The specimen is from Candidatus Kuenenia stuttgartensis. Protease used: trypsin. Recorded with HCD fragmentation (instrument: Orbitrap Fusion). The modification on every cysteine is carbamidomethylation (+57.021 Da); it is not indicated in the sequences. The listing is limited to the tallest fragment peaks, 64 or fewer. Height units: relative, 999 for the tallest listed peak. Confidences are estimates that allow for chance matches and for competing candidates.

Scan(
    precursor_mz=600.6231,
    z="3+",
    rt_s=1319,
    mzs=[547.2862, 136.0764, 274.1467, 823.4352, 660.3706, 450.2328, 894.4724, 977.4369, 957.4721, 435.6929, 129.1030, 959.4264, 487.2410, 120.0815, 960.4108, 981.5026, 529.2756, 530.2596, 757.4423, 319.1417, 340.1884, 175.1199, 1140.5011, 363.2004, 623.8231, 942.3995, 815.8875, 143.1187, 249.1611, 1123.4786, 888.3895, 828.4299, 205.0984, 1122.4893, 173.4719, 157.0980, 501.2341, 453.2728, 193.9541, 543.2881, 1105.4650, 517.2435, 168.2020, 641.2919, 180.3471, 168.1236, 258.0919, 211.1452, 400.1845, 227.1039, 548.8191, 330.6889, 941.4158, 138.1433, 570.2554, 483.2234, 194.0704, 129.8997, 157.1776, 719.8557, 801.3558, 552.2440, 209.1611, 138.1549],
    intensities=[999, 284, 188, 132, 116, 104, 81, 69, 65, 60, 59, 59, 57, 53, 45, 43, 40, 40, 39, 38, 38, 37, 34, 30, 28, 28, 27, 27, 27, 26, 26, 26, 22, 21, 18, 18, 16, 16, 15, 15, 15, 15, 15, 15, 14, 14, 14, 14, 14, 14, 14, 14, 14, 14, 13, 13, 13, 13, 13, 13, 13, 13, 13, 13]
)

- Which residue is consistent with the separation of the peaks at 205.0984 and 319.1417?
  The peaks are 114.0433 apart, matching asparagine (N) with residue mass 114.0429.

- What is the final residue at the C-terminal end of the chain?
  Residue: arginine (R).

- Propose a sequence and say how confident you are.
  FGNPTSNTSAYLPSSTR
Probability correct: 99%

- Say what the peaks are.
  120.0815: imm(F); 136.0764: imm(Y); 175.1199: y1; 205.0984: b2; 211.1452: LP internal; 274.1467: y5++; 319.1417: b3; 330.6889: y6++; 363.2004: y3; 400.1845: NPTS internal; 450.2328: y4; 501.2341: PTSNT internal; 517.2435: b5; 529.2756: y5-H2O; 530.2596: y5-NH3; 547.2862: y5; 660.3706: y6; 801.3558: b8-H2O; 823.4352: y7; 888.3895: b9-H2O; 894.4724: y8; 959.4264: b10-H2O; 960.4108: b10-NH3; 977.4369: b10; 981.5026: y9; 1122.4893: b11-H2O; 1123.4786: b11-NH3; 1140.5011: b11

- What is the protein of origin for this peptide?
  S-layer protein (KsCSTR_09970, A0A6G7GLF5, Kuenenia stuttgartiensis), residues 402 to 418.

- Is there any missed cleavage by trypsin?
  No site was missed.

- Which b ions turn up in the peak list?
  b2, b3, b5, b10 and b11.

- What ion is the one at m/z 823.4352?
  The annotation at m/z 823.4352 is y7, which stands for the last 7 residues (YLPSSTR), charge 1+.